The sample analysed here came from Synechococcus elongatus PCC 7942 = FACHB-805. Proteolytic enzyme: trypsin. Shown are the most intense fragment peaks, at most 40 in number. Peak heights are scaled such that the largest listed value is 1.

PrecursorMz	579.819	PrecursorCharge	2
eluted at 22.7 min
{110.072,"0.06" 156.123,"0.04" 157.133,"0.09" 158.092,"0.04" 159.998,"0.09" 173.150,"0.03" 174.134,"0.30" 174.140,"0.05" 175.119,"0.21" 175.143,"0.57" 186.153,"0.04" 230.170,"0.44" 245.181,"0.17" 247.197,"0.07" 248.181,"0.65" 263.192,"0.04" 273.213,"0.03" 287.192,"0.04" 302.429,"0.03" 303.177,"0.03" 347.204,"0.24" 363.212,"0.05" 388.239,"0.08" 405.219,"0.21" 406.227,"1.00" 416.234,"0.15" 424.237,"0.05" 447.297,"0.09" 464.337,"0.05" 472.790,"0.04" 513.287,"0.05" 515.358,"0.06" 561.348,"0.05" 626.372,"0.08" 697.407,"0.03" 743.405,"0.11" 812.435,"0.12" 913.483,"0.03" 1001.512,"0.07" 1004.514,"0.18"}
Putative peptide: [+229.1629]-GEPIADTAR [99%]
Elemental formula: C46[13C]4H84N13[15N]O17 | Calculated monoisotopic mass: 1157.6243 Da | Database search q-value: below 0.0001 | Source protein: Ornithine carbamoyltransferase (argF, Q935Y4) | Protein positions: 81-89 | Taxon: Synechococcus elongatus | Precursor neutral mass: 1157.623 Da | Stretches of unproven order: none
Fragment assignments: 230.17 [tag ion]; 347.20 [y3]; 175.12 [y1]; 416.23 [b2]; 812.44 [b6]; 743.41 [y7]; 626.37 [b4]; 388.24 [a2]; 513.29 [b3]; 158.09 [y1-NH3]; 287.19 [b1]; 697.41 [b5]; 913.48 [b7]